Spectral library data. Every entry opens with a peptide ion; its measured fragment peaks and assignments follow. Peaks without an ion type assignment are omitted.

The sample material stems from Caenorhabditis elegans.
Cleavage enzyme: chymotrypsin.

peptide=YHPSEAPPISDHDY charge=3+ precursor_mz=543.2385
136.076 169 imm Y
301.130 753 b(2)
314.135 116 internal PSE
340.126 117 internal SDH
385.172 296 internal PSEA
423.686 129 y(7)^2+
434.167 225 y(3)
455.153 209 internal SDHD
550.264 105 internal PISDH
614.258 133 b(5)
636.227 325 y(5)
657.299 181 b(12)-18^2+
665.290 180 internal PISDHD
685.295 999 b(6)
749.312 215 y(6)
846.364 661 y(7)
943.418 219 y(8)
Confidence in the match: 99%

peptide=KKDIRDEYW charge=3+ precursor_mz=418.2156
129.102 802 b(2)^2+
136.076 637 imm Y
159.092 999 imm W
187.087 78 y(1)-18
205.097 327 y(1)
257.198 44 b(2)
372.225 62 b(3)
385.220 191 internal DIR
401.178 53 internal RDE
500.247 102 internal DIRD
514.263 283 internal IRDE
739.411 124 b(6)-17
756.437 98 b(6)
857.487 47 a(7)
868.458 133 b(7)-17
885.481 167 b(7)
Confidence in the match: 99%

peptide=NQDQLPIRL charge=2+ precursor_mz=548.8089
183.149 82 internal LP-28
211.145 66 internal LP
226.082 210 b(2)-17
242.150 38 internal QL
243.109 210 b(2)
288.203 141 y(2)
340.127 45 b(3)-18
358.135 80 b(3)
367.245 83 internal PIR
469.167 51 b(4)-17
481.312 79 y(4)-17
482.783 67 y(8)-18^2+
486.197 67 b(4)
498.340 999 y(4)
611.425 280 y(5)
722.459 84 y(6)-17
739.483 402 y(6)
854.511 523 y(7)
965.542 49 y(8)-17
Confidence in the match: 99%

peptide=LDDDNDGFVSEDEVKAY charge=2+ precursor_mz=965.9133
182.082 200 y(1)
229.118 384 b(2)
253.120 93 y(2)
320.126 172 internal DGF
332.110 269 internal SED
344.146 249 b(3)
381.214 999 y(3)
459.174 128 b(4)
461.152 456 internal SEDE
724.357 112 y(6)
728.232 143 b(7)-17
940.426 331 y(8)
1243.585 224 y(11)
1358.622 135 y(12)
Confidence in the match: 99%